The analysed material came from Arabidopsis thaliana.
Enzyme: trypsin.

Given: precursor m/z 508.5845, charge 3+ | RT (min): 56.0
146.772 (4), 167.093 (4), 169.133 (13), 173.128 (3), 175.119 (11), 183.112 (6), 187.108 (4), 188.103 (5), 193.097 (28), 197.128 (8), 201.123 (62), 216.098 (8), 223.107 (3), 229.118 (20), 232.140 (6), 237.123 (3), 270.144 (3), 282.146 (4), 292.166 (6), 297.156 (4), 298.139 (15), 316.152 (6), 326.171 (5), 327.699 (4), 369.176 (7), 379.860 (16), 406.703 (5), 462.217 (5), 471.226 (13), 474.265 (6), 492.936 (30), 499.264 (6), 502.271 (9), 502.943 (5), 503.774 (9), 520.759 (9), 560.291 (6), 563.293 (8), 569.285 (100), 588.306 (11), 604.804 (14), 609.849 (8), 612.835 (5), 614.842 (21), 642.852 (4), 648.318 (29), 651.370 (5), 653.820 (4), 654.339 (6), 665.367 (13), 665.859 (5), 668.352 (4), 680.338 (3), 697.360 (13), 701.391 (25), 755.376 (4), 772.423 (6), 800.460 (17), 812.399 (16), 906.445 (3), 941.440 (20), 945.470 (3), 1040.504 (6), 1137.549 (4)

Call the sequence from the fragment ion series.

The precursor m/z of 508.5845 at charge 3+ translates to a neutral mass of 1522.732 Da.

y ions read from the C-terminal end; the starting point is water plus a proton (19.018):
y1 175.119: +156.101 = R
y2 232.140: +57.021 = G
y4 474.265: +242.125 = a gap consistent with E + L/I, or K + N
y5 668.352: +194.087 = H(+57.02)
y6 755.376: +87.024 = S
y7 812.399: +57.023 = G
y8 941.440: +129.041 = E
y9 1040.504: +99.064 = V
y10 1137.549: +97.045 = P
From the end of the y ladder to the whole peptide (MH+): 386.19 = a gap, left open

From a start of one proton (1.007), the b ions read from the N-terminal end:
b2 229.118: +228.111 = a gap consistent with D + L/I, or E + V, or M + P
b3 316.152: +87.034 = S

Between the cleavages of b 316.152 and y 1137.549, by the precursor mass: 71.05 = A

That gives <gap 228.111>SAPVEGSH(cam)<gap 242.125>GR; these steps do not settle the rest.

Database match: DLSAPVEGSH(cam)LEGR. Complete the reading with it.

Gap 228.111 -> DL (228.111)
Gap 242.125 -> LE (242.127)
Calculated mass 1522.738 Da; observed 1522.732 Da.

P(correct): 0.90
Peak labels:
- internal-PV-CO, 169.133
- y1, 175.119
- internal-PV, 197.128
- a2, 201.123
- b2, 229.118
- y2, 232.140
- b3-H2O, 298.139
- b3, 316.152
- internal-PVE, 326.171
- b4-H2O, 369.176
- y7++, 406.703
- y8-H2O++, 462.217
- y8++, 471.226
- y4, 474.265
- y9++, 520.759
- y10++, 569.285
- y11++, 604.804
- y12++, 648.318
- y5, 668.352
- y6, 755.376
- y7, 812.399
- y8, 941.440
- y9, 1040.504
- y10, 1137.549